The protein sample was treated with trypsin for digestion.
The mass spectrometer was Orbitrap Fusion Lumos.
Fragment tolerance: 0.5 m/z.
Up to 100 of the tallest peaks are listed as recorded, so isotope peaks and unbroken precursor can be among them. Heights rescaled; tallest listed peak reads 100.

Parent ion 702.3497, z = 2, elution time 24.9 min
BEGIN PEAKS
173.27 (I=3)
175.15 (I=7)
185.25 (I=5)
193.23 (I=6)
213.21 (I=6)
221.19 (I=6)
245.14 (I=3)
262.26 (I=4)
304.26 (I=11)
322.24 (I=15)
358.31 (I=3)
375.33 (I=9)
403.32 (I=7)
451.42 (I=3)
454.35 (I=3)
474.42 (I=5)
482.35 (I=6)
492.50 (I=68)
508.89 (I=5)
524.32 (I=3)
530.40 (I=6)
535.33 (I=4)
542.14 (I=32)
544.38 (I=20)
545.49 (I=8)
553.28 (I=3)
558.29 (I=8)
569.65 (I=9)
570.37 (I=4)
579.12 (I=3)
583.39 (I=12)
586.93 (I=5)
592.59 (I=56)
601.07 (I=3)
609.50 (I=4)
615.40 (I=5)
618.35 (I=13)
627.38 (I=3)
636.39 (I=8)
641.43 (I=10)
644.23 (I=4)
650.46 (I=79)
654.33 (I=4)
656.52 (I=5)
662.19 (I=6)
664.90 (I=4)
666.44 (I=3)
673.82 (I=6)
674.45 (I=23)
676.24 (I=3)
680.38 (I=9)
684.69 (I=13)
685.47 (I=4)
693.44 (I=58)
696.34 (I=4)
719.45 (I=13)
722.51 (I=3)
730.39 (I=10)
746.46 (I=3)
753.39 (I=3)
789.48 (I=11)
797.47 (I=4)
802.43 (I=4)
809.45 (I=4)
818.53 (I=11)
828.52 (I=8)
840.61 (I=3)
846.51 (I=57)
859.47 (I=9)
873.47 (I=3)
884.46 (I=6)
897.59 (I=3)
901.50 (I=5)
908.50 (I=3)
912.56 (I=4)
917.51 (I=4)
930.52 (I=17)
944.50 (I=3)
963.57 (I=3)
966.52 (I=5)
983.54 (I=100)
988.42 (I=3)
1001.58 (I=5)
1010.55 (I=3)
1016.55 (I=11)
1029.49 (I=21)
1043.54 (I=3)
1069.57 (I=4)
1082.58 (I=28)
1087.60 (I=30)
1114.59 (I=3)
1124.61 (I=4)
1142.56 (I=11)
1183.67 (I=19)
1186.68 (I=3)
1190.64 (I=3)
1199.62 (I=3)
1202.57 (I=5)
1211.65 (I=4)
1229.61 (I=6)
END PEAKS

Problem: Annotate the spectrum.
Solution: [(175.15, "y1"), (262.26, "y2"), (375.33, "y3"), (474.42, "y4"), (674.45, "y6"), (846.51, "y7"), (983.54, "y8"), (492.50, "y8++"), (1082.58, "y9"), (542.14, "y9++"), (1183.67, "y10"), (592.59, "y10++"), (221.19, "b2"), (322.24, "b3"), (558.29, "b5"), (730.39, "b6"), (859.47, "b7"), (930.52, "b8"), (1029.49, "b9"), (1142.56, "b10"), (1229.61, "b11"), (245.14, "y2-NH3"), (358.31, "y3-NH3"), (656.52, "y6-H2O"), (828.52, "y7-H2O"), (966.52, "y8-NH3"), (583.39, "y10-H2O++"), (304.26, "b3-H2O"), (403.32, "b4-H2O"), (1124.61, "b10-H2O"), (1211.65, "b11-H2O"), (193.23, "a2"), (530.40, "a5"), (1114.59, "a10"), (693.44, "precursor-H2O++")]

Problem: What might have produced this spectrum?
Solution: GYTVHD(cam)EAVISR
Assignment confidence: probable

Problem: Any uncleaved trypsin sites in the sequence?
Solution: No.